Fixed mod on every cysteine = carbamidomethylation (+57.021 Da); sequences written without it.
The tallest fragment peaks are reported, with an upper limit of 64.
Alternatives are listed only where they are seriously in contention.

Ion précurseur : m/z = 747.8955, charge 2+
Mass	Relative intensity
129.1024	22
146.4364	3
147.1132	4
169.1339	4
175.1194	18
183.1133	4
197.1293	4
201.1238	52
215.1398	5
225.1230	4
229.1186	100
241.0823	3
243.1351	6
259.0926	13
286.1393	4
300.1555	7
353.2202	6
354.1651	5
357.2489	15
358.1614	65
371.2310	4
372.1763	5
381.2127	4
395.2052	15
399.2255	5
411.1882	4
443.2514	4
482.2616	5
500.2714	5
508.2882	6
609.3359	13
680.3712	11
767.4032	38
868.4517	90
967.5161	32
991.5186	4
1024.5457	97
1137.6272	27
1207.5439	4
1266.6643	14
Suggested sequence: VEELGVTSATIGYR, almost certain, 99%
PTMs: none
Elemental formula: C65H107N17O23
Calculated mass: 1493.7726 Da
Precursor error: +2.6 ppm
Intensity explained: 87%
Bonds covered: 11 of 13
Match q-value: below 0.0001
Protein: Methionine aminopeptidase (map, A1B3H7)
Location: 66-79
Protein's organism: Paracoccus denitrificans
Peaks accounted for: 175.1194 (y1), 197.1293 (int TI-H2O), 201.1238 (a2), 215.1398 (int TI), 225.1230 (int EL-H2O), 229.1186 (b2), 241.0823 (int EE-H2O), 243.1351 (int EL), 259.0926 (int EE), 300.1555 (int ELG), 354.1651 (int EEL-H2O), 358.1614 (b3), 371.2310 (int LGVT), 372.1763 (int EEL), 395.2052 (y3), 399.2255 (int ELGV), 508.2882 (y4), 609.3359 (y5), 680.3712 (y6), 767.4032 (y7), 868.4517 (y8), 967.5161 (y9), 1024.5457 (y10), 1137.6272 (y11), 1266.6643 (y12)

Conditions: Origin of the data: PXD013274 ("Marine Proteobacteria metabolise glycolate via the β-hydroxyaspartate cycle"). Sample: Paracoccus denitrificans PD1222. The sample: strain: PD1222; material: cells; time: mid-exponential phase; extract: SDS lysate, tryptic peptides (SP3). The protein sample was treated with trypsin for digestion. Spectra from Q Exactive.